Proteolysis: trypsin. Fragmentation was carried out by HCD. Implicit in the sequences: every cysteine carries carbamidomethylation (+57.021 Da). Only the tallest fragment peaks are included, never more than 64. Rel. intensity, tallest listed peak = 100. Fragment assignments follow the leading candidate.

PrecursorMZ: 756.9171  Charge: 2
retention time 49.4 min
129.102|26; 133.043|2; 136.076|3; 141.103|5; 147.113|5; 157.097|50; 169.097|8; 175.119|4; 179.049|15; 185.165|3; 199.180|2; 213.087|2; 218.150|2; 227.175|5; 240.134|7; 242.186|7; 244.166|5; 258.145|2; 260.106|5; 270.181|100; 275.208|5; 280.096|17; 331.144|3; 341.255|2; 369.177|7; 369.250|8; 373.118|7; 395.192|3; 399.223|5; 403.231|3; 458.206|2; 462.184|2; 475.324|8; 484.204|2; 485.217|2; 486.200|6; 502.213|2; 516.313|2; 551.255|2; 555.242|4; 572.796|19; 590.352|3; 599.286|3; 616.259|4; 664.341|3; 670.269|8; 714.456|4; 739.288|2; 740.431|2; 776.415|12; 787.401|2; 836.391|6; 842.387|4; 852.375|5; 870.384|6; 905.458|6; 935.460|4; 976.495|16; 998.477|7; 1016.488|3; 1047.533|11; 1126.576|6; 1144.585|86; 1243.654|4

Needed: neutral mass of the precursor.
1511.820 Da, i.e. (m/z − 1.00728) × 2.

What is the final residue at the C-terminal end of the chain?
It is lysine (K).

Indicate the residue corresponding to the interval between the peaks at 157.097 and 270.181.
Observed 113.084, residue mass 113.084, matched to leucine or isoleucine (L/I).

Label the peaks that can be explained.
b2 = 270.181, y11 = 1144.585, b1 = 157.097, a1 = 129.102, y11 2+ = 572.796, y9 = 976.495, y7 = 776.415, y10 = 1047.533, y4 = 475.324, b3 = 369.250, internal-PA = 169.097, a2 = 242.186, internal-PAAE = 369.177, internal-PAA = 240.134, y8 = 905.458, y11-H2O = 1126.576, internal-PA-CO = 141.103, y2 = 275.208, y1 = 147.113, y12 = 1243.654, internal-PAAEGE = 555.242, y5 = 590.352, a3 = 341.255

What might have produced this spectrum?
[Carbamyl]-LLVPAAEGEDSLKK (confidence 99%)

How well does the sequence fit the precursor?
With a calculated m/z of 756.9170, the error comes to +0.1 ppm.

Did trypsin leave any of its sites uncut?
The peptide has 1, after K13.